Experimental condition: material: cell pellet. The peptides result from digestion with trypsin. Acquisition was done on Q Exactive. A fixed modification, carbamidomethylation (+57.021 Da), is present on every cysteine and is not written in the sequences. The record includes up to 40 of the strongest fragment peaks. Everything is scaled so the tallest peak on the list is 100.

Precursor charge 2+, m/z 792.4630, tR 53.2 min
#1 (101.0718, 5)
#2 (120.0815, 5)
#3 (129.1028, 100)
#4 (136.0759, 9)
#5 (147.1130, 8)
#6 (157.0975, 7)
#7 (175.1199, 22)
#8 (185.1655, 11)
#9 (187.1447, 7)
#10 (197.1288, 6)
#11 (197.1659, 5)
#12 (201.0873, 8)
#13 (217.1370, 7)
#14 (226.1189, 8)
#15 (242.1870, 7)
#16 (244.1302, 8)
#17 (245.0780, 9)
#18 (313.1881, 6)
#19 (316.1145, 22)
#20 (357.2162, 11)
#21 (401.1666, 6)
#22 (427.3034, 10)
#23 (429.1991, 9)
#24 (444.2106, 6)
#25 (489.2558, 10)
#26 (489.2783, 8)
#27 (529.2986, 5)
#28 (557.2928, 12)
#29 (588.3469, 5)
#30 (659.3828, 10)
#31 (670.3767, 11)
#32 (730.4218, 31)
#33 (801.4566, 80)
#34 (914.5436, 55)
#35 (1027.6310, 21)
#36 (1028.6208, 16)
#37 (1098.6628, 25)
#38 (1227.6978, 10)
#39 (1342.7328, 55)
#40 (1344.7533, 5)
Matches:
1. IKDEALIAAAVLSNR (confidence 0.99)
Elemental formula: C69H122N20O22
Error: +4.5 ppm
Explained intensity: 66%
Cleavages seen: 11 of 14
Observed mass: 1582.911 Da
Residues the ladder does not order: I1-K2, L12-N14
Peak identities:
#1 (101.0718, 5) = n/a
#2 (120.0815, 5) = n/a
#3 (129.1028, 100) = n/a
#4 (136.0759, 9) = n/a
#5 (147.1130, 8) = n/a
#6 (157.0975, 7) = n/a
#7 (175.1199, 22) = y1
#8 (185.1655, 11) = n/a
#9 (187.1447, 7) = n/a
#10 (197.1288, 6) = n/a
#11 (197.1659, 5) = n/a
#12 (201.0873, 8) = internal-EA
#13 (217.1370, 7) = n/a
#14 (226.1189, 8) = n/a
#15 (242.1870, 7) = b2
#16 (244.1302, 8) = internal-KD
#17 (245.0780, 9) = internal-DE
#18 (313.1881, 6) = internal-AAAV
#19 (316.1145, 22) = internal-DEA
#20 (357.2162, 11) = b3
#21 (401.1666, 6) = n/a
#22 (427.3034, 10) = n/a
#23 (429.1991, 9) = internal-DEAL
#24 (444.2106, 6) = internal-KDEA
#25 (489.2558, 10) = n/a
#26 (489.2783, 8) = y4
#27 (529.2986, 5) = a5
#28 (557.2928, 12) = b5
#29 (588.3469, 5) = y5
#30 (659.3828, 10) = y6
#31 (670.3767, 11) = b6
#32 (730.4218, 31) = y7
#33 (801.4566, 80) = y8
#34 (914.5436, 55) = y9
#35 (1027.6310, 21) = y10
#36 (1028.6208, 16) = n/a
#37 (1098.6628, 25) = y11
#38 (1227.6978, 10) = y12
#39 (1342.7328, 55) = y13
#40 (1344.7533, 5) = n/a